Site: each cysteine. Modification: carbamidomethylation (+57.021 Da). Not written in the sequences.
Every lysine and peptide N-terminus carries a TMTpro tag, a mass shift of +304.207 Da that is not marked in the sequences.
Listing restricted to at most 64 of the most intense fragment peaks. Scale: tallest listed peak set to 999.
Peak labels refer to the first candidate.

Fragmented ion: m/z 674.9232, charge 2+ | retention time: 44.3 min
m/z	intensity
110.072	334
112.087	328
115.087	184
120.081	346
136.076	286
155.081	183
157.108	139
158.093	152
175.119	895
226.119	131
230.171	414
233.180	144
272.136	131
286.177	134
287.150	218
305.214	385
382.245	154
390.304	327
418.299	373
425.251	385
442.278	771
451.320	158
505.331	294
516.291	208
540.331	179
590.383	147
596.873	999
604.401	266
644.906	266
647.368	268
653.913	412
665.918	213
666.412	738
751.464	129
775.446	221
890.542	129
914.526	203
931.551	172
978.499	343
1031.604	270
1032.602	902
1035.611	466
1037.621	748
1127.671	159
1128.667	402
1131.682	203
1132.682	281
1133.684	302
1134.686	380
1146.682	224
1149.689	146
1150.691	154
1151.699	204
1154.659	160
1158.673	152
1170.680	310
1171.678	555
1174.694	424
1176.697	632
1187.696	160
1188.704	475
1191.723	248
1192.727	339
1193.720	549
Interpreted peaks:
| m/z | ion |
|---|---|
| 175.119 | y_1 |
| 442.278 | y_4 |
| 931.551 | y_8 |
| 418.299 | b_1 |
| 505.331 | b_2 |
| 604.401 | b_3 |
| 751.464 | b_4 |
| 157.108 | y_1-H2O |
| 158.093 | y_1-NH3 |
| 425.251 | y_4-NH3 |
| 914.526 | y_8-NH3 |
| 890.542 | b_5-NH3 |
| 390.304 | a_1 |
| 665.918 | parent-H2O^2+ |
| 666.412 | parent-NH3^2+ |
| 112.087 | immonium R-NH3 |
| 120.081 | immonium F |
| 305.214 | whole tag |
Putative peptide: ISVFRPGLR - very strong, 98%
Error: +0.5 ppm
Matched intensity: 30%
Backbone bonds with an ion: 6 of 8
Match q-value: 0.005
Species: Homo sapiens
Measured neutral mass: 1347.832 Da

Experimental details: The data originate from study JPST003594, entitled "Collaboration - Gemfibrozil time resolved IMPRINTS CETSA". Species of origin: Homo sapiens. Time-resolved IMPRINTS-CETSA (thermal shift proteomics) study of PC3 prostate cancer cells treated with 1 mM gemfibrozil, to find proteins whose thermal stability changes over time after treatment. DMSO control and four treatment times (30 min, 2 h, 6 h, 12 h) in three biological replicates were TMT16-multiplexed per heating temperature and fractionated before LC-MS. The sample: strain: PC3; fraction: 7. Digestion of the proteins employed trypsin. MS/MS on Q Exactive, fragmentation by HCD.